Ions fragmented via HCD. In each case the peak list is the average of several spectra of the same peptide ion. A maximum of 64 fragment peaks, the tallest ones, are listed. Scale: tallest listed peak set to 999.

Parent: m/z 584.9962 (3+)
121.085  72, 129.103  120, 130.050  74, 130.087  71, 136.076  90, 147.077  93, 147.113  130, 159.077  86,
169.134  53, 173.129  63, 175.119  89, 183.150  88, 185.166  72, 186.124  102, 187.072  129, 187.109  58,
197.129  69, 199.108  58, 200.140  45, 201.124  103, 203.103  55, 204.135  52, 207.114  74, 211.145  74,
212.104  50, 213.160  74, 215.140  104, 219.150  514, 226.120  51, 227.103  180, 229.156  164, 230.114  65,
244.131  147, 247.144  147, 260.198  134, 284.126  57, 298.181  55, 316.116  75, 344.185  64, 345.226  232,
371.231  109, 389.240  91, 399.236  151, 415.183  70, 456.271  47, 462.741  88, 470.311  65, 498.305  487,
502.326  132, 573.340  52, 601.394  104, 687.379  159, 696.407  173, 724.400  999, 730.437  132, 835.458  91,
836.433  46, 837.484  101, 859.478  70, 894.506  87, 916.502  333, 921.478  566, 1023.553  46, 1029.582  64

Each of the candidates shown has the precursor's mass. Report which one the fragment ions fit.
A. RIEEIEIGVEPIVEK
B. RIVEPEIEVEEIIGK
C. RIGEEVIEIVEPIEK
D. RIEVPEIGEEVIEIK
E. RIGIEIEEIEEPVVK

RIEVPEIGEEVIEIK, option D.

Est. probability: 99%
Peaks accounted for: 724.400 -> b6; 498.305 -> b4; 916.502 -> y8; 227.103 -> internal PE; 696.407 -> a6; 399.236 -> b3; 260.198 -> y2; 730.437 -> y6; 502.326 -> y4; 147.113 -> y1; 187.072 -> internal GE; 129.103 -> y1-H2O; 371.231 -> y3-H2O; 601.394 -> y5; 837.484 -> b7; 389.240 -> y3; 894.506 -> b8; 159.077 -> internal GE-CO; 316.116 -> internal GEE; 213.160 -> internal VI; 185.166 -> internal VI-CO; 130.087 -> y1-NH3; 415.183 -> internal GEEV; 859.478 -> y7; 197.129 -> internal VP; 470.311 -> a4; 1029.582 -> y9; 199.108 -> internal PE-CO; 298.181 -> b5^2; 169.134 -> internal VP-CO; 1023.553 -> b9